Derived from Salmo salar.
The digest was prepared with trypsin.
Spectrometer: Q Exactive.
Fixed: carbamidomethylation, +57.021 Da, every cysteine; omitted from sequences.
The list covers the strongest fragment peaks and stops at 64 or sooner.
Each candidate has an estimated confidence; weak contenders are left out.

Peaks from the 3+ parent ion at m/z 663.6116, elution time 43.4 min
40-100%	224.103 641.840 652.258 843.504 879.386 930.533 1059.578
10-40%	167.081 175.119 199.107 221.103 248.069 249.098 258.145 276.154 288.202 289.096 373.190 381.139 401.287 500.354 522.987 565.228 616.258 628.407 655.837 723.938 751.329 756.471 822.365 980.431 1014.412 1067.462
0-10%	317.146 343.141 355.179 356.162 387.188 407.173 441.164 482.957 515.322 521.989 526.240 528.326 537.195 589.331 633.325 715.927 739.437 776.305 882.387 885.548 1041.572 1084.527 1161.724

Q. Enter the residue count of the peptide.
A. Its length is 17 residues.

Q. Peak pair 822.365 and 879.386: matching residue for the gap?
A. The interval measures 57.021 and matches glycine (G), residue mass 57.021.

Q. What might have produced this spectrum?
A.
#1 QMLCTCQSTGAVSCEEK	99%

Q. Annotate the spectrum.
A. 258.15 is y2-H2O; 276.15 is y2; 317.15 is internal QST; 355.18 is b3-H2O; 356.16 is b3-NH3; 373.19 is b3; 387.19 is y3-H2O; 565.23 is y4; 616.26 is b5-H2O; 652.26 is y5; 751.33 is y6; 822.37 is y7; 879.39 is y8; 980.43 is y9; 1067.46 is y10

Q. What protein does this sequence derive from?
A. Fibronectin (LOC100380696, A0ABM3D8R4), residues 337 to 353.